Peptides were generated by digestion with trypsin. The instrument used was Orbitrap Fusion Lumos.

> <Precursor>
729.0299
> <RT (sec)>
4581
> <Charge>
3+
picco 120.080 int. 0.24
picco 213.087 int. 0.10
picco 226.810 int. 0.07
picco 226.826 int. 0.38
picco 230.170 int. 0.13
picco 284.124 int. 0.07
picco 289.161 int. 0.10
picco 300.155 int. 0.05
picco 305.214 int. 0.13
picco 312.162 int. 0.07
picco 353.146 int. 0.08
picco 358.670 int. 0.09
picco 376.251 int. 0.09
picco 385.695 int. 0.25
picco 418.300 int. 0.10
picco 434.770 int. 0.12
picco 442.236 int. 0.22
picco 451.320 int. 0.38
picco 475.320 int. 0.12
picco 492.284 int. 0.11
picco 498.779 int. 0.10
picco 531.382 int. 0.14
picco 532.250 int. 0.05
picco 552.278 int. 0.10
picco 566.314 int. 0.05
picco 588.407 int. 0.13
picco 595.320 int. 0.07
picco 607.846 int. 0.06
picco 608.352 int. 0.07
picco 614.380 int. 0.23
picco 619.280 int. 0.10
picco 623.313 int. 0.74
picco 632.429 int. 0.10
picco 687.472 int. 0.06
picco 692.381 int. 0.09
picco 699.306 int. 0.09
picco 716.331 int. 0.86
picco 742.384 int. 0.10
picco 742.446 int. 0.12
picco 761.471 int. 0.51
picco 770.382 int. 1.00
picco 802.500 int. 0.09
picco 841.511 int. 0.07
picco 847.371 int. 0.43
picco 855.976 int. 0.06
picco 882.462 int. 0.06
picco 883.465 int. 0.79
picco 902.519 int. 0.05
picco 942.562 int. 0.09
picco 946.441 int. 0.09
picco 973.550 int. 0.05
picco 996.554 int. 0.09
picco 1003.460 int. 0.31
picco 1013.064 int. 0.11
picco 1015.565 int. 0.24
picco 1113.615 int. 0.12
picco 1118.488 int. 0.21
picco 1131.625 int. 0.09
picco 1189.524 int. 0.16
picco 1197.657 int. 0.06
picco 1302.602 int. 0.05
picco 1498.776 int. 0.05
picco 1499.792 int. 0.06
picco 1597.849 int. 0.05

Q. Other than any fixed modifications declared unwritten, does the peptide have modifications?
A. Yes. To be listed: a TMTpro tag on the N-terminus and carbamidomethylation on C2.

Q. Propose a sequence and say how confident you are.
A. (tmtpro)-SC(cam)AFLIADGVMPSNENR
Reliability: very high, 99%

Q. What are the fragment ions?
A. 120.080: imm(F), 289.161: y2, 300.155: internal IAD, 305.214: tag ion, 358.670: y6++, 532.250: y4, 552.278: b2, 595.320: a3, 619.280: y5, 623.313: b3, 699.306: y6-NH3, 716.331: y6, 742.384: a4, 770.382: b4, 847.371: y7, 883.465: b5, 946.441: y8, 996.554: b6, 1003.460: y9, 1118.488: y10, 1189.524: y11, 1302.602: y12
Probably mixed in: (tmtpro)-AVLVDSVVDDK(tmtpro)FNR [z=3] - 475.320: b2, 588.407: b3, 687.472: b4, 802.500: b5, 1197.657: y7, 1498.776: y10, 1597.849: y11